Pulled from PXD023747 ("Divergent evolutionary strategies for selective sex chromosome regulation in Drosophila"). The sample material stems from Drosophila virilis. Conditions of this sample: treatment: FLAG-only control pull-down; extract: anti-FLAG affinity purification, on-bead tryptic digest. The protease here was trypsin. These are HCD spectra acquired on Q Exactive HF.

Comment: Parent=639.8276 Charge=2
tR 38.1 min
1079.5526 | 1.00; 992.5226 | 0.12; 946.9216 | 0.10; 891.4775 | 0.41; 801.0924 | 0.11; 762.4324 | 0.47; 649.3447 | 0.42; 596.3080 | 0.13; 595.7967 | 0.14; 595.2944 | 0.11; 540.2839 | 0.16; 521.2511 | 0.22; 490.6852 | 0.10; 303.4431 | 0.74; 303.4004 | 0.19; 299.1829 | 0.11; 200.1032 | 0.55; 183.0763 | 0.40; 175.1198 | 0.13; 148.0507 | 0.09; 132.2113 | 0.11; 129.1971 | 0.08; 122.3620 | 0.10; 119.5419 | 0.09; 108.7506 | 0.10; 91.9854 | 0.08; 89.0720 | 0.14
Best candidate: AQSTEIKSQMR
Confidence: almost certain
Alternative assignments: nothing close
Modifications: none
Calculated mass: 1277.6398 Da
Precursor mass error: +0.7 ppm
Bond coverage: 7 of 10
Taxon: Drosophila virilis
Annotated peaks:
y1	175.1198
b2-NH3	183.0763
b2	200.1032
y4	521.2511
y9 2+	540.2839
y10-NH3 2+	595.7967
y5	649.3447
y6	762.4324
y7	891.4775
y8	992.5226
y9	1079.5526